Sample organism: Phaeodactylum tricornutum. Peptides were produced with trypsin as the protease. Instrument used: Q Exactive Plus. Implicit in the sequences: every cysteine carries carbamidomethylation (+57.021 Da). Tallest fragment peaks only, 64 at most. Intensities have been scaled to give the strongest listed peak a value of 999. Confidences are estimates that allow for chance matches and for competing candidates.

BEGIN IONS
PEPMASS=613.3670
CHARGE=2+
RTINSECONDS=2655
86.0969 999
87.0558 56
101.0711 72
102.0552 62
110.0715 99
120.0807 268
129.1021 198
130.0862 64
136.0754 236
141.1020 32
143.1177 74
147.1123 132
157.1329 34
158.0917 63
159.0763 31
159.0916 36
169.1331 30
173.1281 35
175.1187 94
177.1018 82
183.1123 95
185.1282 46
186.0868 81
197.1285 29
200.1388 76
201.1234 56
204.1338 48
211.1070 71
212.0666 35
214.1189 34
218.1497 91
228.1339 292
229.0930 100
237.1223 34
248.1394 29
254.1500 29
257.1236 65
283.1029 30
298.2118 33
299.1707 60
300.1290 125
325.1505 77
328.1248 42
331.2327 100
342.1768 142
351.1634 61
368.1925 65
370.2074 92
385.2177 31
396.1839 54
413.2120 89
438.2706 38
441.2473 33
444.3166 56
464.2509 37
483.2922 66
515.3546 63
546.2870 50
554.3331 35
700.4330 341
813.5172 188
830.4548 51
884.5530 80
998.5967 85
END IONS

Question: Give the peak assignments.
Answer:
ion	m/z
y1 +K	147.1123
y2 +A	218.1497
y3 +L	331.2327
y4 +L	444.3166
y5 +A	515.3546
y7 +GQ	700.4330
y8 +I	813.5172
y9 +A	884.5530
y10 +N	998.5967
b2 +IN	228.1339
b3 +N	342.1768
b4 +A	413.2120
y1-H2O	129.1021
y1-NH3	130.0862
y2-NH3	201.1234
b2-NH3	211.1070
b3-NH3	325.1505
b4-NH3	396.1839
a2	200.1388
a4	385.2177
int(AI-CO)	157.1329
int(NA-CO)	158.0917
int(AI)	185.1282
int(NA)	186.0868
int(NN)	229.0930
int(GQA)	257.1236
int(ALL)	298.2118
int(NAI)	299.1707
int(NNA)	300.1290
int(AIGQ)	370.2074
Imm-L/I	86.0969
Imm-N	87.0558
Imm-Q	101.0711

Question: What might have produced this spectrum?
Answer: INNAIGQALLAK
Conf.: 99%
Competing matches: -

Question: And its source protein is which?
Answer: tryptophan synthase (PTTT1_LOCUS4476, A0A8J9X0N1), residues 100 to 111.

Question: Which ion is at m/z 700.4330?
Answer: m/z 700.4330 is due to y7, that is, the last 7 residues (GQALLAK), charge 1+.